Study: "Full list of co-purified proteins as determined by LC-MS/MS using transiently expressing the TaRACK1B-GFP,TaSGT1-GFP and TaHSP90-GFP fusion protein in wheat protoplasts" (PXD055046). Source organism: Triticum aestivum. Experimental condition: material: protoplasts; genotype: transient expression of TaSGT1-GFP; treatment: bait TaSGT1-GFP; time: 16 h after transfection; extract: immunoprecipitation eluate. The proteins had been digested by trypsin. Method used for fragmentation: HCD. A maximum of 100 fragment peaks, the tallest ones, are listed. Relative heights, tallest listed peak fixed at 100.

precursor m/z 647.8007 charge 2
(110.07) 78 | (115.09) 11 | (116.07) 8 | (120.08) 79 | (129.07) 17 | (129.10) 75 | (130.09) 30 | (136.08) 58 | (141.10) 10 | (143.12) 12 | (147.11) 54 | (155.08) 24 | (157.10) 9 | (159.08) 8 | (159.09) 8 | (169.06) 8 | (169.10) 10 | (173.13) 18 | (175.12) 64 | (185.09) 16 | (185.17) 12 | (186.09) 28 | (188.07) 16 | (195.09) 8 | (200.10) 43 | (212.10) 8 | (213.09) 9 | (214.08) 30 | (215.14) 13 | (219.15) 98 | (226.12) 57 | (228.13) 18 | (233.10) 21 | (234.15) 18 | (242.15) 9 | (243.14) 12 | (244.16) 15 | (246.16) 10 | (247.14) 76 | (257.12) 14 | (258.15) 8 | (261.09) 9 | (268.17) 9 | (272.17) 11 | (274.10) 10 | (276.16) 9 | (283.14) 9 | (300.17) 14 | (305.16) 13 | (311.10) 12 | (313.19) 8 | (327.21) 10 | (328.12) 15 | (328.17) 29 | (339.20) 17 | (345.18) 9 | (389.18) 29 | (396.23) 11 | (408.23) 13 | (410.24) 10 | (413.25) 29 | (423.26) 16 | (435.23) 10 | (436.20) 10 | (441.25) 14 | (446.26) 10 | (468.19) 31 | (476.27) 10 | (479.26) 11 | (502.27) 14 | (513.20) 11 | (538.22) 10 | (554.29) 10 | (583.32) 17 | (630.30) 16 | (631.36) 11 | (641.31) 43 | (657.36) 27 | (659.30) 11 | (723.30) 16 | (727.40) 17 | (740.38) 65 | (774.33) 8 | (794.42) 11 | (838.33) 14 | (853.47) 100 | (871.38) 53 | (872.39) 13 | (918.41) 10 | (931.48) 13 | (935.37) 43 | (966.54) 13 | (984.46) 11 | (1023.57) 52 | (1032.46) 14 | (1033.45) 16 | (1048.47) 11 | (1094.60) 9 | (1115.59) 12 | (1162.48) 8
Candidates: {"FVLPDNADM[+15.9949]EK": "99%"}
Formula: C56H87N13O20S
Monoisotopic mass: 1293.5911 Da
Precursor mass error: -3.3 ppm
Matched intensity: 30%
Ions assigned: 120.08 (imm F), 129.10 (y1-H2O+), 130.09 (y1-NH3+), 147.11 (y1+), 219.15 (a2+), 247.14 (b2+), 258.15 (y2-H2O+), 276.16 (y2+), 436.20 (y8-CH4SO++), 468.19 (y8++), 513.20 (internal PDNAD), 538.22 (y4+), 554.29 (b5-H2O+), 659.30 (y6-CH4SO+), 723.30 (y6+), 774.33 (y7-CH4SO+), 838.33 (y7+), 871.38 (y8-CH4SO+), 935.37 (y8+), 984.46 (y9-CH4SO+), 1048.47 (y9+)